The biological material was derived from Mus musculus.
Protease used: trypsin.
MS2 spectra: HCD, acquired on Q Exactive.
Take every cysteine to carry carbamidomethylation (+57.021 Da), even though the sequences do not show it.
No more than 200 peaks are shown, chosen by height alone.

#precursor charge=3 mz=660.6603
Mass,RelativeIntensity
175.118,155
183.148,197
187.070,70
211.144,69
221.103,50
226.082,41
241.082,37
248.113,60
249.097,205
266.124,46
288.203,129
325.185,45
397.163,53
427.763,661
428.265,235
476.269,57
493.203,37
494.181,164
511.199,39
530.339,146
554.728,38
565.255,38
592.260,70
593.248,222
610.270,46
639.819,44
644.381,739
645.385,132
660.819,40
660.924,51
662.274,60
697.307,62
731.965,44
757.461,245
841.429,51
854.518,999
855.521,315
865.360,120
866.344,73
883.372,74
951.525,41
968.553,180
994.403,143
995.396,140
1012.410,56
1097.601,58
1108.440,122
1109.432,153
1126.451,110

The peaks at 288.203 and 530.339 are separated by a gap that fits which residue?
A residue mass of 242.138, that of lysine (K) with a diglycine remnant of ubiquitin, matches the observed gap of 242.136.

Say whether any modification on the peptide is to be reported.
Yes. Modification(s): a diglycine remnant of ubiquitin on K14.

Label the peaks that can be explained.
[(175.118, "y1"), (288.203, "y2"), (530.339, "y3"), (644.381, "y4"), (757.461, "y5"), (854.518, "y6"), (427.763, "y6(2+)"), (968.553, "y7"), (1097.601, "y8"), (266.124, "b2"), (397.163, "b3"), (511.199, "b4"), (610.270, "b5"), (697.307, "b6"), (883.372, "b8"), (1012.410, "b9"), (1126.451, "b10"), (951.525, "y7-NH3"), (476.269, "y7-NH3(2+)"), (248.113, "b2-H2O"), (249.097, "b2-NH3"), (493.203, "b4-H2O"), (494.181, "b4-NH3"), (592.260, "b5-H2O"), (593.248, "b5-NH3"), (865.360, "b8-H2O"), (866.344, "b8-NH3"), (994.403, "b9-H2O"), (1108.440, "b10-H2O"), (1109.432, "b10-NH3"), (554.728, "b10-H2O(2+)"), (183.148, "int(PL-CO)"), (187.070, "int(GE)"), (211.144, "int(PL)"), (325.185, "int(NPL)"), (428.265, "y6(2+) M+1"), (645.385, "y4 M+1"), (855.521, "y6 M+1")]

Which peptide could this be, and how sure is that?
  QHMNVSGEENPLNK(+114.04)LR (99%)